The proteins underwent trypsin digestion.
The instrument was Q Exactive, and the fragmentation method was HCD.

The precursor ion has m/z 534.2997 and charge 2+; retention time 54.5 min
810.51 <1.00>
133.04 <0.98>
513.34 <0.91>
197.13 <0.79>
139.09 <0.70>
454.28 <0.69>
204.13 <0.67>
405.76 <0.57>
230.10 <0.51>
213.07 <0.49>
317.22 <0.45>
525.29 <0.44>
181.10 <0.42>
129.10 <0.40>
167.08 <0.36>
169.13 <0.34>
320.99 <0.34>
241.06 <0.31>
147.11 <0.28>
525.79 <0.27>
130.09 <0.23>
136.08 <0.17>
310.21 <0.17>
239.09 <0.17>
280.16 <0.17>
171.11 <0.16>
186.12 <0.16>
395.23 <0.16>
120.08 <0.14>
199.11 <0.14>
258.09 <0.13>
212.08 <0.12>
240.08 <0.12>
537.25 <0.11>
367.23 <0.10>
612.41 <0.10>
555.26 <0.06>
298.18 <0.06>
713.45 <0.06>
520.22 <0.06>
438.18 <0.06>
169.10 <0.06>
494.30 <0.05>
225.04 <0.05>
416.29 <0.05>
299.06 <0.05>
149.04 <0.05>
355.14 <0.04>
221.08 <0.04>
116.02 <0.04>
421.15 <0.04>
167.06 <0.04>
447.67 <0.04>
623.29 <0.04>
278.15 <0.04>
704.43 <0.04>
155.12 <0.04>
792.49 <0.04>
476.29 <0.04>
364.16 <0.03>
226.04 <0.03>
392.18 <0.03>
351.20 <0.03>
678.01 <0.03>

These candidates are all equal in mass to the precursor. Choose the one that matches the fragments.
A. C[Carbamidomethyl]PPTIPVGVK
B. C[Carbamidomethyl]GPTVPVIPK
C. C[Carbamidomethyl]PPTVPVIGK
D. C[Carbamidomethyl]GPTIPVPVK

The answer is C.

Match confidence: confident
Fragment ions: 129.10 is y1-H2O | 130.09 is y1-NH3 | 133.04 is a1 | 147.11 is y1 | 169.13 is int. VP-CO | 171.11 is int. IG | 181.10 is int. PT-H2O | 186.12 is y2-H2O | 197.13 is int. VP | 199.11 is int. PT | 204.13 is y2 | 230.10 is a2 | 240.08 is b2-H2O | 258.09 is b2 | 280.16 is int. PTV-H2O | 298.18 is int. PTV | 310.21 is int. PVI | 317.22 is y3 | 355.14 is b3 | 367.23 is int. PVIG | 395.23 is int. PPTV | 405.76 is y8 2+ | 416.29 is y4 | 438.18 is b4-H2O | 454.28 is y9 2+ | 494.30 is int. PTVPV | 513.34 is y5 | 525.29 is p-H2O 2+ | 525.79 is p-NH3 2+ | 537.25 is b5-H2O | 555.26 is b5 | 612.41 is y6 | 713.45 is y7 | 792.49 is y8-H2O | 810.51 is y8